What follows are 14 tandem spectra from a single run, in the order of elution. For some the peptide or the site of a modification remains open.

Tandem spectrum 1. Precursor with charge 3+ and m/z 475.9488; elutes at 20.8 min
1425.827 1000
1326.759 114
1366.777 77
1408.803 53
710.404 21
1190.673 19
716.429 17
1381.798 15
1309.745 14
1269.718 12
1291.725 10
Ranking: {"RPRGKDERLVTV": "60%"}
Precursor neutral mass: 1424.825 Da
Labelled peaks:
| m/z | ion |
|---|---|
| 716.43 | y6 |
| 1269.72 | y11 |
| 710.40 | b6 |
| 1190.67 | b10-NH3 |
| 1291.73 | b11-NH3 |
| 1425.83 | precursor |

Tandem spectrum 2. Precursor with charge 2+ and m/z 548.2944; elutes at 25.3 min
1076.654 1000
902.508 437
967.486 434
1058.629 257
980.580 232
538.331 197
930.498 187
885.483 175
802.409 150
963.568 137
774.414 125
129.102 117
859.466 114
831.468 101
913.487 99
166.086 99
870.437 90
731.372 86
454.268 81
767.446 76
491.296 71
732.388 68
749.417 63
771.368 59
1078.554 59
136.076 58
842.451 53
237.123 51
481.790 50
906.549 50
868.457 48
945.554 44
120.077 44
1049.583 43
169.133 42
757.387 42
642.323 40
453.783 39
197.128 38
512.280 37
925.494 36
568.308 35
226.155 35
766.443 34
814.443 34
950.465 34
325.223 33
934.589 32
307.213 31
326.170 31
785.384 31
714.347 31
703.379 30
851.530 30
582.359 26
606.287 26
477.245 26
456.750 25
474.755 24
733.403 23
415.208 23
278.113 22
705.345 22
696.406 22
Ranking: {"KPVEKNYAF": "99%"}
Cleavages seen: 8 of 8
Protein: DNA polymerase alpha catalytic subunit (POLA1, P09884)
Precursor neutral mass: 1094.574 Da
Labelled peaks:
| m/z | ion |
|---|---|
| 166.09 | y1 |
| 237.12 | y2 |
| 642.32 | y5 |
| 771.37 | y6 |
| 870.44 | y7 |
| 967.49 | y8 |
| 226.16 | b2 |
| 325.22 | b3 |
| 454.27 | b4 |
| 582.36 | b5 |
| 696.41 | b6 |
| 859.47 | b7 |
| 930.50 | b8 |
| 950.47 | y8-NH3 |
| 307.21 | b3-H2O |
| 913.49 | b8-NH3 |
| 456.75 | b8-H2O^2+ |
| 831.47 | a7 |
| 902.51 | a8 |
| 326.17 | int(PVE) |
| 477.25 | int(KNYA) |
| 568.31 | int(PVEKN) |
| 731.37 | int(PVEKNY) |
| 136.08 | immonium Y |

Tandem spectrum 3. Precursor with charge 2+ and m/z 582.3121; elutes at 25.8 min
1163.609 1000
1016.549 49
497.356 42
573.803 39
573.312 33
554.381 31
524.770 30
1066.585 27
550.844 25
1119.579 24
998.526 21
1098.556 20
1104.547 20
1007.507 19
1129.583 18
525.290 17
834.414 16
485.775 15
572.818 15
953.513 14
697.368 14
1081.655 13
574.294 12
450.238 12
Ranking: {"RPRTGETTVF": "90%"}
Cleavages seen: 4 of 9
Protein: RELT-like protein 2 (RELL2, Q8NC24)
Precursor neutral mass: 1162.610 Da
Labelled peaks:
| m/z | ion |
|---|---|
| 1007.51 | y9 |
| 697.37 | b6 |
| 450.24 | b8^2+ |
| 998.53 | b9 |
| 573.31 | precursor-H2O^2+ |
| 573.80 | precursor-NH3^2+ |

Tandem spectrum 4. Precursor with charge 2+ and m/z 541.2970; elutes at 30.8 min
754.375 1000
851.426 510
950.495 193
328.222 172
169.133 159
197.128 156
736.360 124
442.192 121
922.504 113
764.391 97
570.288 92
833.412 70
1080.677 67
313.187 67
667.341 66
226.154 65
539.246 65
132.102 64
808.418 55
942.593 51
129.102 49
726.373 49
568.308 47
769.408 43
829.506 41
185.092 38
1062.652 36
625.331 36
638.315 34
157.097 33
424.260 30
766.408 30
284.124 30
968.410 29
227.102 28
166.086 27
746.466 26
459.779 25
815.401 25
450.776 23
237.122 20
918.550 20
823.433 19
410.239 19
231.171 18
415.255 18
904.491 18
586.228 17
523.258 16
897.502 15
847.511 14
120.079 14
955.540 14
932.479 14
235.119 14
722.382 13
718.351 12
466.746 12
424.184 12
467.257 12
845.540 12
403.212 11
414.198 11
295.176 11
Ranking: {"SPKPGTGEPVL": "99%"}
Cleavages seen: 9 of 10
Protein: DDB1- and CUL4-associated factor 6 (DCAF6, Q58WW2)
Precursor neutral mass: 1080.579 Da
Labelled peaks:
| m/z | ion |
|---|---|
| 132.10 | y1 |
| 231.17 | y2 |
| 328.22 | y3 |
| 769.41 | y8 |
| 897.50 | y9 |
| 185.09 | b2 |
| 313.19 | b3 |
| 410.24 | b4 |
| 467.26 | b5 |
| 568.31 | b6 |
| 625.33 | b7 |
| 754.38 | b8 |
| 851.43 | b9 |
| 950.50 | b10 |
| 295.18 | b3-H2O |
| 736.36 | b8-H2O |
| 833.41 | b9-H2O |
| 932.48 | b10-H2O |
| 466.75 | b10-H2O^2+ |
| 157.10 | a2 |
| 726.37 | a8 |
| 823.43 | a9 |
| 922.50 | a10 |
| 169.13 | int(PV-CO) |
| 197.13 | int(PV) |
| 226.15 | int(PK) |
| 227.10 | int(EP) |
| 284.12 | int(GEP) |
| 442.19 | int(PGTGE) |
| 539.25 | int(PGTGEP) |

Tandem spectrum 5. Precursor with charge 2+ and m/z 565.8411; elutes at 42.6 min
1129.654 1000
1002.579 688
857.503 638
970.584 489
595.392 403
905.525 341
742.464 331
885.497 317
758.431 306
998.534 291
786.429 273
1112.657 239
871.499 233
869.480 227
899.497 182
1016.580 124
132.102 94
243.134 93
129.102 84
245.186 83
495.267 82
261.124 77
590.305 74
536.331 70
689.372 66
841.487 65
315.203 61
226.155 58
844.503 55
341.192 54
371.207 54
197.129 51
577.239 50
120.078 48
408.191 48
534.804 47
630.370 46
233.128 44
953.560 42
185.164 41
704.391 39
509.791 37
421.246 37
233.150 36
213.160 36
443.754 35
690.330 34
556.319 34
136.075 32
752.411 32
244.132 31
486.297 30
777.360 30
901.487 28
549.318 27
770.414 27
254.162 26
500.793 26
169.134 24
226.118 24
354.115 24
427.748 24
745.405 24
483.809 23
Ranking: {"KPYFPPRIL": "99%"}
Cleavages seen: 6 of 8
Protein: Piezo-type mechanosensitive ion channel component 1 (PIEZO1, Q92508)
Precursor neutral mass: 1129.668 Da
Labelled peaks:
| m/z | ion |
|---|---|
| 132.10 | y1 |
| 245.19 | y2 |
| 595.39 | y5 |
| 742.46 | y6 |
| 905.53 | y7 |
| 1002.58 | y8 |
| 226.16 | b2 |
| 443.75 | b7^2+ |
| 371.21 | b3-H2O |
| 408.19 | int(PYF) |
| 120.08 | immonium F |
| 136.08 | immonium Y |

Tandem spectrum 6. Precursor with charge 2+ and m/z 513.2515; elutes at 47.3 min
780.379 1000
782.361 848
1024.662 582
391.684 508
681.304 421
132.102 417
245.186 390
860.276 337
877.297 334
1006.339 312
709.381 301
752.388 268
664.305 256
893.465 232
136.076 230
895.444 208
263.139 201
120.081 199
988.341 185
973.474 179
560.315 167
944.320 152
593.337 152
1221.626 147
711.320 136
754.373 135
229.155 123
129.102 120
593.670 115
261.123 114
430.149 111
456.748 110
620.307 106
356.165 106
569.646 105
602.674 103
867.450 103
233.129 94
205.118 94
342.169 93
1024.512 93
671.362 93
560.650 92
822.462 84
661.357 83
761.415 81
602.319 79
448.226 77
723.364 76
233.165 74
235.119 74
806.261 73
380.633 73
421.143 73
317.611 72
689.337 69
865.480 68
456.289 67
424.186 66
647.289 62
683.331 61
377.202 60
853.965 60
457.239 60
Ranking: {"YPYPVSNSV": "90%"}
Cleavages seen: 4 of 8
Protein: Ataxin-2-like protein (ATXN2L, Q8WWM7)
Precursor neutral mass: 1024.488 Da
Labelled peaks:
| m/z | ion |
|---|---|
| 205.12 | y2 |
| 602.32 | y6 |
| 261.12 | b2 |
| 424.19 | b3 |
| 620.31 | b5 |
| 233.13 | a2 |
| 136.08 | immonium Y |

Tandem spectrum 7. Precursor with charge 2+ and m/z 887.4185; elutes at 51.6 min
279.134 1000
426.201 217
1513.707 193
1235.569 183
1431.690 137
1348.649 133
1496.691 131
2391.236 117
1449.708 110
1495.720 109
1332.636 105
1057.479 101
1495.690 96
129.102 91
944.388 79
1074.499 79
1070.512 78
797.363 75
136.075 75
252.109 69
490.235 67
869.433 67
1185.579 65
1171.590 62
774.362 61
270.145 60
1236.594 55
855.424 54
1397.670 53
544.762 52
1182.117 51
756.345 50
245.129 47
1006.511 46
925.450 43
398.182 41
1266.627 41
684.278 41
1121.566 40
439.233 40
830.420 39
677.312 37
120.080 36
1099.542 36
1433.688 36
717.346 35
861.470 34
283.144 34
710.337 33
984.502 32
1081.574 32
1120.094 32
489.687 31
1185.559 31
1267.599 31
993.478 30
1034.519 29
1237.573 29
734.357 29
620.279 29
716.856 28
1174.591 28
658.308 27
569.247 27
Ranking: {"YPHNGM[Oxidation]IDLKYFPY": "99%"}
Cleavages seen: 8 of 13
Protein: Sodium/potassium-transporting ATPase subunit beta-3 (ATP1B3, P54709)
Precursor neutral mass: 1772.822 Da
Labelled peaks:
| m/z | ion |
|---|---|
| 279.13 | y2 |
| 426.20 | y3 |
| 1513.71 | y12 |
| 398.18 | b3 |
| 569.25 | b5 |
| 944.39 | b8 |
| 1057.48 | b9 |
| 1185.58 | b10 |
| 1348.65 | b11 |
| 1495.69 | b12 |
| 1449.71 | y12-CH4SO |
| 1496.69 | y12-NH3 |
| 797.36 | y13-NH3^2+ |
| 993.48 | b9-CH4SO |
| 1121.57 | b10-CH4SO |
| 855.42 | precursor-CH4SO^2+ |
| 245.13 | int(FP) |
| 252.11 | int(HN) |
| 439.23 | int(KYF) |
| 120.08 | immonium F |
| 136.08 | immonium Y |

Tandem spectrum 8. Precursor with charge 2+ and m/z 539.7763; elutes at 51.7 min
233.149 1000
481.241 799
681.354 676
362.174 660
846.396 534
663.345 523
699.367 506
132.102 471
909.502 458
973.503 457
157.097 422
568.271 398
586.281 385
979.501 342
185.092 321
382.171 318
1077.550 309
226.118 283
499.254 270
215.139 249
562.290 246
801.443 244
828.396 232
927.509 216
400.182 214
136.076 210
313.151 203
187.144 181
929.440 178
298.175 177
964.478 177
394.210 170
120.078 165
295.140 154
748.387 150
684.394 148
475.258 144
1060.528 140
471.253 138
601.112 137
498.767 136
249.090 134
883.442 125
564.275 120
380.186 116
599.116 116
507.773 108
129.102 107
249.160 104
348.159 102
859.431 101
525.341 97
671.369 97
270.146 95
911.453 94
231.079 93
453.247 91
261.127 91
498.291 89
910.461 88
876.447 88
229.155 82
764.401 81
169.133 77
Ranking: {"SPQSVSLM[Oxidation]TL": "99%"}
Cleavages seen: 8 of 9
Protein: HEAT repeat-containing protein 6 (HEATR6, Q6AI08)
Precursor neutral mass: 1077.538 Da
Labelled peaks:
| m/z | ion |
|---|---|
| 132.10 | y1 |
| 233.15 | y2 |
| 380.19 | y3 |
| 185.09 | b2 |
| 313.15 | b3 |
| 400.18 | b4 |
| 499.25 | b5 |
| 586.28 | b6 |
| 699.37 | b7 |
| 846.40 | b8 |
| 215.14 | y2-H2O |
| 362.17 | y3-H2O |
| 475.26 | y4-H2O |
| 562.29 | y5-H2O |
| 748.39 | y7-H2O |
| 876.45 | y8-H2O |
| 927.51 | y9-CH4SO |
| 973.50 | y9-H2O |
| 295.14 | b3-H2O |
| 382.17 | b4-H2O |
| 481.24 | b5-H2O |
| 568.27 | b6-H2O |
| 681.35 | b7-H2O |
| 828.40 | b8-H2O |
| 929.44 | b9-H2O |
| 157.10 | a2 |
| 471.25 | a5 |
| 671.37 | a7 |
| 507.77 | precursor-CH4SO^2+ |
| 226.12 | int(PQ) |
| 231.08 | int(M[Oxidation]T-H2O) |
| 249.09 | int(M[Oxidation]T) |
| 261.13 | int(LM[Oxidation]) |
| 348.16 | int(SLM[Oxidation]) |

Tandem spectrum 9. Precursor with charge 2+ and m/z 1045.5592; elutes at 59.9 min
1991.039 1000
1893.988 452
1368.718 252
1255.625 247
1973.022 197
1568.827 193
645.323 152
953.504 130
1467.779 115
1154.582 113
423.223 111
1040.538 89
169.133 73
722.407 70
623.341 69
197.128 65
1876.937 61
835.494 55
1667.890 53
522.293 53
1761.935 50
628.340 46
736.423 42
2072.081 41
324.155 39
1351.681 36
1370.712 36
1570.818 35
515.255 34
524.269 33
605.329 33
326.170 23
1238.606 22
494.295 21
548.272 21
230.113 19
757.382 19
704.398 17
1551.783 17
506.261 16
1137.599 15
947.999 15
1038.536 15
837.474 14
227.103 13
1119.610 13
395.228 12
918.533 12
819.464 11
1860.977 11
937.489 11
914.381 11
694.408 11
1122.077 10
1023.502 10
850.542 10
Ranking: {"VPPEVTVLTNSPVELREPN": "99%"}
Cleavages seen: 14 of 18
Protein: HLA class II histocompatibility antigen, DR alpha chain (HLA-DRA, P01903)
Precursor neutral mass: 2089.104 Da
Labelled peaks:
| m/z | ion |
|---|---|
| 230.11 | y2 |
| 515.26 | y4 |
| 628.34 | y5 |
| 757.38 | y6 |
| 953.50 | y8 |
| 1040.54 | y9 |
| 1154.58 | y10 |
| 1255.63 | y11 |
| 1368.72 | y12 |
| 1467.78 | y13 |
| 1568.83 | y14 |
| 1667.89 | y15 |
| 1893.99 | y17 |
| 1991.04 | y18 |
| 197.13 | b2 |
| 423.22 | b4 |
| 522.29 | b5 |
| 623.34 | b6 |
| 722.41 | b7 |
| 835.49 | b8 |
| 1023.50 | y9-NH3 |
| 1238.61 | y11-NH3 |
| 1351.68 | y12-NH3 |
| 1551.78 | y14-NH3 |
| 1973.02 | y18-H2O |
| 605.33 | b6-H2O |
| 704.40 | b7-H2O |
| 918.53 | b9-H2O |
| 1119.61 | b11-H2O |
| 169.13 | a2 |
| 395.23 | a4 |
| 494.30 | a5 |
| 694.41 | a7 |
| 227.10 | int(PE) |
| 324.16 | int(PPE) |
| 326.17 | int(PEV) |
| 524.27 | int(PPEVT) |

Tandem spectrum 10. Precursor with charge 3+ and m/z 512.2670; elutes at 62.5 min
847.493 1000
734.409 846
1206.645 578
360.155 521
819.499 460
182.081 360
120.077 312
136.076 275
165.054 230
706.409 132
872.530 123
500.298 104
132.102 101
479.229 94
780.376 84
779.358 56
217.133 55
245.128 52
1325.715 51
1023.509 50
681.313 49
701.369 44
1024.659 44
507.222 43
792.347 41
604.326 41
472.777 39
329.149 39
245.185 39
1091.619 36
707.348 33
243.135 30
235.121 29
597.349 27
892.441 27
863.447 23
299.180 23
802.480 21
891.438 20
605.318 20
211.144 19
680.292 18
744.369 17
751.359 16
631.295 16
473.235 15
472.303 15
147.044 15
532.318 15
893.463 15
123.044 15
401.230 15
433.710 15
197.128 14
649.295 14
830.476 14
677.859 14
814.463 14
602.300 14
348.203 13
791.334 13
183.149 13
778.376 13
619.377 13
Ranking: {"RPFVPHIPFDFY": "99%"}
Cleavages seen: 9 of 11
Protein: Interleukin enhancer-binding factor 2 (ILF2, Q12905)
Precursor neutral mass: 1533.779 Da
Labelled peaks:
| m/z | ion |
|---|---|
| 182.08 | y1 |
| 329.15 | y2 |
| 401.23 | b3 |
| 500.30 | b4 |
| 597.35 | b5 |
| 299.18 | b5^2+ |
| 734.41 | b6 |
| 847.49 | b7 |
| 472.78 | b8^2+ |
| 1091.62 | b9 |
| 1206.65 | b10 |
| 472.30 | a4 |
| 819.50 | a7 |
| 183.15 | int(IP-CO) |
| 197.13 | int(VP) |
| 211.14 | int(IP) |
| 217.13 | int(PF-CO) |
| 245.13 | int(PF) |
| 348.20 | int(PHI) |
| 360.16 | int(PFD) |
| 507.22 | int(PFDF) |
| 707.35 | int(PHIPFD) |
| 136.08 | immonium Y |

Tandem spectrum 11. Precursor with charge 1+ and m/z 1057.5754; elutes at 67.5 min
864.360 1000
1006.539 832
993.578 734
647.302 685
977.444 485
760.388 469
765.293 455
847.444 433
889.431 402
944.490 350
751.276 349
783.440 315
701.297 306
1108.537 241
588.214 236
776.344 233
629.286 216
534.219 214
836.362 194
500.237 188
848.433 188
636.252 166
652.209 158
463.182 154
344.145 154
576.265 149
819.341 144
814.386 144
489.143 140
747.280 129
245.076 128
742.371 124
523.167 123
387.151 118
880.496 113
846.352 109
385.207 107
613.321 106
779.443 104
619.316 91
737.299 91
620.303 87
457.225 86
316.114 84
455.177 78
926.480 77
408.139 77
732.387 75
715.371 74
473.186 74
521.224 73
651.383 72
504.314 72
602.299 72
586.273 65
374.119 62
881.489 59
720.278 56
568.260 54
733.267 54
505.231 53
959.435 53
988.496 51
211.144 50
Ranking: {"LPPPVFQM[Oxidation]L": "90%"}
Cleavages seen: 6 of 8
Protein: Mitochondrial import receptor subunit TOM20 homolog (TOMM20, Q15388)
Precursor neutral mass: 1056.568 Da
Labelled peaks:
| m/z | ion |
|---|---|
| 847.44 | y7 |
| 944.49 | y8 |
| 211.14 | b2 |
| 504.31 | b5 |
| 651.38 | b6 |
| 779.44 | b7 |
| 926.48 | b8 |
| 783.44 | y7-CH4SO |
| 880.50 | y8-CH4SO |
| 993.58 | precursor-CH4SO |

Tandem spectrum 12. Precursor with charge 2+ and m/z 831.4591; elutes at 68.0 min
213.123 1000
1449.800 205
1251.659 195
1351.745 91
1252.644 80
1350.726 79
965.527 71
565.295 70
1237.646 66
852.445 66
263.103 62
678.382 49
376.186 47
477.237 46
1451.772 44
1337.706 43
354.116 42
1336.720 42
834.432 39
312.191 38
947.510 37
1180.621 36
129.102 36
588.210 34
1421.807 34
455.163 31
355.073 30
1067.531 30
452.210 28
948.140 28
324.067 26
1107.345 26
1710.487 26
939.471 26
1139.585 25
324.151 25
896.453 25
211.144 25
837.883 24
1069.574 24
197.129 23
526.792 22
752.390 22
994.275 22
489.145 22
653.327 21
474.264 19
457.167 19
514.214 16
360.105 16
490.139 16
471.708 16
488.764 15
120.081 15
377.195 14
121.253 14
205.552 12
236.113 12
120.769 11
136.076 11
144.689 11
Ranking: {"LPPEQLSSLSQAVVPP": "99%"}
Cleavages seen: 9 of 15
Protein: Signal transducing adapter molecule 1 (STAM, Q92783)
Precursor neutral mass: 1660.904 Da
Labelled peaks:
| m/z | ion |
|---|---|
| 213.12 | y2 |
| 312.19 | y3 |
| 1451.77 | y14 |
| 211.14 | b2 |
| 565.30 | b5 |
| 678.38 | b6 |
| 852.45 | b8 |
| 965.53 | b9 |
| 1180.62 | b11 |
| 1251.66 | b12 |
| 1350.73 | b13 |
| 1449.80 | b14 |
| 1336.72 | y13-H2O |
| 1337.71 | y13-NH3 |
| 834.43 | b8-H2O |
| 1421.81 | a14 |
| 197.13 | int(VP) |

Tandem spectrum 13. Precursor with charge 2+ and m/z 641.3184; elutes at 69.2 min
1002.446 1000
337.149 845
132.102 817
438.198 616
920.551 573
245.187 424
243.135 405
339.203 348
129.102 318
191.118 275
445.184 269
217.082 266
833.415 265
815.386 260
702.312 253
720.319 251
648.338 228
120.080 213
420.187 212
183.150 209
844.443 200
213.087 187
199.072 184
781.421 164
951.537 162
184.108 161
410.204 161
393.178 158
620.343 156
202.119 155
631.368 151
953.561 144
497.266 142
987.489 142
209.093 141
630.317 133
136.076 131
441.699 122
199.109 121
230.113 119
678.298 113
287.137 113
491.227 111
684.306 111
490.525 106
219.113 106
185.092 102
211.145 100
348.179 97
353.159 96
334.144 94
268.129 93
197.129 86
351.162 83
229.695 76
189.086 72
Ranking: {"[Gln->pyro-Glu]-QPQTPIQGTSEL": "99%"}
Cleavages seen: 7 of 11
Protein: Runt-related transcription factor 3 (RUNX3, Q13761)
Precursor neutral mass: 1280.622 Da
Labelled peaks:
| m/z | ion |
|---|---|
| 132.10 | y1 |
| 348.18 | y3 |
| 844.44 | y8 |
| 209.09 | b2 |
| 337.15 | b3 |
| 438.20 | b4 |
| 648.34 | b6 |
| 833.42 | b8 |
| 243.14 | y2-H2O |
| 420.19 | b4-H2O |
| 630.32 | b6-H2O |
| 410.20 | a4 |
| 620.34 | a6 |
| 287.14 | int(QGT) |
| 339.20 | int(PIQ) |

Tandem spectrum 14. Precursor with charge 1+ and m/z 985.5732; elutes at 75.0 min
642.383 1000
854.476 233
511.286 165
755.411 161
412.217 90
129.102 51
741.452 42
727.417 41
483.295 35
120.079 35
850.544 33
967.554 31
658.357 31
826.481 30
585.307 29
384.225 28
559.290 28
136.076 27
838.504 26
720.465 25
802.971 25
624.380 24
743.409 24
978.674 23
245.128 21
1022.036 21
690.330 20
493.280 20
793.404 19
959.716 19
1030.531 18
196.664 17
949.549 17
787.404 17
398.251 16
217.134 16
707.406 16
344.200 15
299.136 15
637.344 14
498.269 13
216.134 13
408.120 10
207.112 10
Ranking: {"FPVPGSGLVL": "99%"}
Cleavages seen: 7 of 9
Protein: Lysosome-associated membrane glycoprotein 2 (LAMP2, P13473)
Precursor neutral mass: 984.566 Da
Labelled peaks:
| m/z | ion |
|---|---|
| 642.38 | y7 |
| 741.45 | y8 |
| 838.50 | y9 |
| 245.13 | b2 |
| 344.20 | b3 |
| 498.27 | b5 |
| 585.31 | b6 |
| 755.41 | b8 |
| 854.48 | b9 |
| 624.38 | y7-H2O |
| 217.13 | a2 |
| 727.42 | a8 |
| 826.48 | a9 |
| 967.55 | precursor-H2O |
| 299.14 | int(PGSG) |
| 412.22 | int(PGSGL) |
| 511.29 | int(PGSGLV) |
| 120.08 | immonium F |

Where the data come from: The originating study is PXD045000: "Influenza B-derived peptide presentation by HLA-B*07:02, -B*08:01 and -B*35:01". Taxonomy: Homo sapiens. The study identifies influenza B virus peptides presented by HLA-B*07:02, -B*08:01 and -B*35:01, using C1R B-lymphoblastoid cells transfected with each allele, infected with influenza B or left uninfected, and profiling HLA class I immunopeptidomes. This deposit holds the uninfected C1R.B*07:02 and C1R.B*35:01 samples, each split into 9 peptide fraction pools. Sample details: strain: C1R.B*07:02; material: B-lymphoblastoid cells; genotype: transfected with HLA-B*07:02; treatment: uninfected; extract: HLA class I peptides immunopurified with W6/32 antibody; fraction: pool 3. The spectra come from peptides that were not subjected to protease digestion. The mass spectrometer was Q Exactive.